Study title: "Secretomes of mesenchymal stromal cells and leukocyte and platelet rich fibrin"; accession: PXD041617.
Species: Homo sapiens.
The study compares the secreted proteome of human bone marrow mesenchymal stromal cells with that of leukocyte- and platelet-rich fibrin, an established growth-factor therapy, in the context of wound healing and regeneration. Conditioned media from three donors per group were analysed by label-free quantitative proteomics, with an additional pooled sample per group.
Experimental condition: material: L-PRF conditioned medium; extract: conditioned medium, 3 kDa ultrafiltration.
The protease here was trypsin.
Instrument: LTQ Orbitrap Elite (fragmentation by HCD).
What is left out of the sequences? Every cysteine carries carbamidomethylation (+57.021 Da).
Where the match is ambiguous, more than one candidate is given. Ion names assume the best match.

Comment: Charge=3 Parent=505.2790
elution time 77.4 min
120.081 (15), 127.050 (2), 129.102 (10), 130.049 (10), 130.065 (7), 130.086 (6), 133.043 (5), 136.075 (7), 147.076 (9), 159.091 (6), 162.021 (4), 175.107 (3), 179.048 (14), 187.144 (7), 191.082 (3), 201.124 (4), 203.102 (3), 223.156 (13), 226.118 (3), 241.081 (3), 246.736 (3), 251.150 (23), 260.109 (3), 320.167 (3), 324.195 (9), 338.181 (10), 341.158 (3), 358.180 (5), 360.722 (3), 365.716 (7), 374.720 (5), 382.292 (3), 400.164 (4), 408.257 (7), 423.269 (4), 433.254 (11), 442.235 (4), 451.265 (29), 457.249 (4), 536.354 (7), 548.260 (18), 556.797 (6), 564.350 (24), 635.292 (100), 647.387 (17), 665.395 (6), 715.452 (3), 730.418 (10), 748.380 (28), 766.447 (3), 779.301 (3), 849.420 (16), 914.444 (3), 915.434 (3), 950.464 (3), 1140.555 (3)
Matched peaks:
y1	179.048
y4	548.260
y5	635.292
y6	748.380
y7	849.420
y8	950.464
b2	251.150
b3	338.181
b4	451.265
b5	564.350
b6	665.395
b7	766.447
b3-H2O	320.167
b4-H2O	433.254
b6-H2O	647.387
b6-H2O^2	324.195
b7-H2O^2	374.720
a2	223.156
a4	423.269
a5	536.354
int. TT-CO	175.107
int. LS	201.124
int. TT	203.102
int. SNR	358.180
int. SNRV	457.249
Imm-C(cam)	133.043
Putative IDs:
* HLSLLTTLSNRVC (0.99)
Elemental formula: C64H112N20O20S
Monoisotopic mass: 1512.8082 Da
Precursor mass error: +4.6 ppm
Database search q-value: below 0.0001
Species: Homo sapiens
Specificity: one end was not made by the enzyme